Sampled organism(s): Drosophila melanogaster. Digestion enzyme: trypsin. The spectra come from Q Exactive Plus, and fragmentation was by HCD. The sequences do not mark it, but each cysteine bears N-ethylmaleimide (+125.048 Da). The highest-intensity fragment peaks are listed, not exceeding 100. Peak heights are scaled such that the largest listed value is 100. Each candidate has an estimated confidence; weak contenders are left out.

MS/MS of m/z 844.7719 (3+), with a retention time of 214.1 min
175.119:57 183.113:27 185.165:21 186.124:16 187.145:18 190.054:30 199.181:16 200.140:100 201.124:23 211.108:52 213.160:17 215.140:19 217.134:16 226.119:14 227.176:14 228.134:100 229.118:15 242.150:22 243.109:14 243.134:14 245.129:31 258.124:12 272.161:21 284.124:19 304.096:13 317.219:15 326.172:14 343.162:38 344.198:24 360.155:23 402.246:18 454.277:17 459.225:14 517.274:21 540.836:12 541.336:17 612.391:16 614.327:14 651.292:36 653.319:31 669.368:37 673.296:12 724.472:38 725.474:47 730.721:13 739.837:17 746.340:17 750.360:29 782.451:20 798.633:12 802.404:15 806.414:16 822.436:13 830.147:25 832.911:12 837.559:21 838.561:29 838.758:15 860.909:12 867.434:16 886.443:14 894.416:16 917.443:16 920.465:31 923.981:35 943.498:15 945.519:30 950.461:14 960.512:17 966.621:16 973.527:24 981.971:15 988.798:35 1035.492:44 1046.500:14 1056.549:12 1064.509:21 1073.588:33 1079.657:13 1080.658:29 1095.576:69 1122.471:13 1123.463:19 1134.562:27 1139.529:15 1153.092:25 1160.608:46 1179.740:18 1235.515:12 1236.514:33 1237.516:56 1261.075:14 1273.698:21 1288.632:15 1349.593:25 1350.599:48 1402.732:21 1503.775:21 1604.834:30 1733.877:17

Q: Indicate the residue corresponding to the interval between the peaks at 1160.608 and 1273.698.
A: The spacing of 113.090 matches leucine or isoleucine (L/I), whose residue mass is 113.084.

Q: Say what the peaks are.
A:
* 317.219 = y3 +GLK
* 454.277 = y4 +H
* 669.368 = y6 +SQ
* 782.451 = y7 +L
* 945.519 = y8 +Y
* 1160.608 = y10 +SQ
* 1273.698 = y11 +L
* 1402.732 = y12 +E
* 1503.775 = y13 +T
* 1604.834 = y14 +T
* 1733.877 = y15 +E
* 867.434 = y15 2+
* 923.981 = y16 2+ +L
* 973.527 = y17 2+ +V
* 1095.576 = y19 2+ +PF
* 730.721 = y19 3+
* 1153.092 = y20 2+ +D
* 228.134 = b2 +NL
* 343.162 = b3 +D
* 1056.549 = y9-NH3
* 211.108 = b2-NH3
* 200.140 = a2
* 326.172 = int. LDP
* 344.198 = int. PFV
* 360.155 = int. DPF
* 459.225 = int. DPFV

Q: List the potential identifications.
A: {"NLDPFVLETTELSQYLSQHGLK": "99%"}